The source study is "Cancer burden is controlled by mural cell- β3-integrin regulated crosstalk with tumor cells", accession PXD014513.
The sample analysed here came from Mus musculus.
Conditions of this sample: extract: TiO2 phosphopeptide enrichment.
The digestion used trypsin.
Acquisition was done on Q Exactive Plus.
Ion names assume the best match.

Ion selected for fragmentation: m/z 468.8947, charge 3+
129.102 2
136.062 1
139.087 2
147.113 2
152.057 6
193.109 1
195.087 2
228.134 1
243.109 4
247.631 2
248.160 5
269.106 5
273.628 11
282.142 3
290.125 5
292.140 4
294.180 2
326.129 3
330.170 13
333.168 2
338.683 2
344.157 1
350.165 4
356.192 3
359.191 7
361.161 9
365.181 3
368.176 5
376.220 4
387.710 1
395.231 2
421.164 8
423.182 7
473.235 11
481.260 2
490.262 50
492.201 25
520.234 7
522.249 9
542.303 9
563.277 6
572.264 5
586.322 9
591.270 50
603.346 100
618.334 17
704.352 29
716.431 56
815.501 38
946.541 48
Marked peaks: 147.113: y1+, 248.160: y2+, 376.220: y3+, 490.262: y4+, 603.346: y5+, 716.431: y6+, 815.501: y7+, 946.541: y8+, 542.303: y9++, 129.102: y1-H2O+, 359.191: y3-NH3+, 473.235: y4-NH3+, 586.322: y5-NH3+, 361.161: b4-H3PO4+, 492.201: b5-H3PO4+, 591.270: b6-H3PO4+, 704.352: b7-H3PO4+, 195.087: internal-GH, 228.134: internal-LN, 243.109: internal-NQ, 269.106: internal-HM, 292.140: internal-PGH, 326.129: internal-GHM, 344.157: internal-NQT, 356.192: internal-LNQ, 368.176: internal-HMV, 423.182: internal-PGHM, 481.260: internal-HMVI, 522.249: internal-PGHMV
Interpretation: S[+79.9663]PGHMVILNQTK
Confidence in the match: near certain, 99%
Other possibilities: none
Precursor mass error: -0.7 ppm; Matched intensity: 83%; Backbone bonds with an ion: 9 of 11; Protein match: SAFB-like transcription modulator (Sltm, Q8CH25); Species: Mus musculus; Residues whose order the peaks leave open: S1-G3